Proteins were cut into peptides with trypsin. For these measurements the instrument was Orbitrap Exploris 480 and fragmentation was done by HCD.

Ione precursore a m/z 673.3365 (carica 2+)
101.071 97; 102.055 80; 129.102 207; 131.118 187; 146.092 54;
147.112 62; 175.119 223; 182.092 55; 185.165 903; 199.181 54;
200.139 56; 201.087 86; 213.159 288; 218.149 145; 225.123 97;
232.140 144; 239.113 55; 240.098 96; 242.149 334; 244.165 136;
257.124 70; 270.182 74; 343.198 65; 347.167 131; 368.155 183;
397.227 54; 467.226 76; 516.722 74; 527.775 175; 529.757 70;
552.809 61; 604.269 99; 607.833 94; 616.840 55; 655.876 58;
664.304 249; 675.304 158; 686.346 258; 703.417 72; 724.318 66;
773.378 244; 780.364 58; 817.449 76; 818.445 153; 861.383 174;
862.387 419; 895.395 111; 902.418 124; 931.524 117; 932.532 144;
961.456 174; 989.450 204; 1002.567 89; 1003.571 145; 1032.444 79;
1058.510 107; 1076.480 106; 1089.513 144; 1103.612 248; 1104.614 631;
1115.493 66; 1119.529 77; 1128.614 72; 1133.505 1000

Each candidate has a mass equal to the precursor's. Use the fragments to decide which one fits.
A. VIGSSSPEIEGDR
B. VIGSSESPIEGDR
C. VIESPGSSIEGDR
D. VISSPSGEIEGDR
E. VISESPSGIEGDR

Select B (VIGSSESPIEGDR). Number of matched b and y ions: 8 for A, 10 for B, 4 for C, 5 for D and 4 for E.

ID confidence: 99%
Ions assigned: y11 1133.505, a2 185.165, b2 213.159, y6 686.346, y7 773.378, y1 175.119, y9 989.450, y3 347.167, y8 902.418, y10 1076.480, E immonium 102.055, b3 270.182, y11-H2O 1115.493